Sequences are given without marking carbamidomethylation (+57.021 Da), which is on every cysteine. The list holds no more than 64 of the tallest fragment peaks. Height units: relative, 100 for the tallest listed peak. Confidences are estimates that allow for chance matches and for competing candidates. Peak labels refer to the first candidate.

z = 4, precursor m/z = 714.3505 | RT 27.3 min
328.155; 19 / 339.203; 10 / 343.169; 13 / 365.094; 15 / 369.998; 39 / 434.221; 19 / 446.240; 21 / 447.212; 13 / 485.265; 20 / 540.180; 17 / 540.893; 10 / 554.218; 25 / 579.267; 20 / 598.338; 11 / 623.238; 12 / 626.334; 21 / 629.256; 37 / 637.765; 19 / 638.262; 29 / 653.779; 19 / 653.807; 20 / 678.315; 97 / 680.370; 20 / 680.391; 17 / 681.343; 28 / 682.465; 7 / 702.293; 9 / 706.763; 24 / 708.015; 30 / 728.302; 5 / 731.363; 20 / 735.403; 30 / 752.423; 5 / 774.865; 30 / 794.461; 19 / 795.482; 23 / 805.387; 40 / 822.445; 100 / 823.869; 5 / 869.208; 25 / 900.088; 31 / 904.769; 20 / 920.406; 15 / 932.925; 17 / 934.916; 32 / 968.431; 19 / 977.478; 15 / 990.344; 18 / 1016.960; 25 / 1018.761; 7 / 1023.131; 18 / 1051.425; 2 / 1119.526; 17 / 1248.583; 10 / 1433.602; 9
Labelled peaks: y3 +MQR (434.221) | y6 +EEL (805.387) | y7 +D (920.406) | y9 +KA (1119.526) | y10 +E (1248.583) | y13++ +GVG (731.363) | y14++ +S (774.865) | y17++ +DSN (932.925) | y18++ +A (968.431) | y19++ +P (1016.960) | y19+++ (678.315) | y26+++ (904.769) | b7 (626.334) | b9 +PV (822.445) | a7 (598.338) | a9 (794.461)
Suggested sequence: AAGAQRAPVPADSNSGVGEKADEELMQR, 90%
Calculated mass: 2853.3675 Da; Precursor error: +1.9 ppm; Share of listed intensity explained: 40%; Bond coverage: 12 of 27; Protein: Uncharacterized protein (CHLRE_02g077200v5, A0A2K3E093); Location: 210-237; Protein's organism: Chlamydomonas reinhardtii; Order not fixed by the main ion series: G3-A7, P8-V9, D12-N14, G16-G18, K20-A21, E23-L25, M26-R28

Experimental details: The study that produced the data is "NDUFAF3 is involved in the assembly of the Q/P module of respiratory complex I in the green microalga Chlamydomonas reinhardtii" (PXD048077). The sample is from Chlamydomonas reinhardtii. Conditions of this sample: material: purified mitochondria; extract: immunoprecipitation eluate. The protein sample was treated with trypsin for digestion. Note that the instrument was Q Exactive.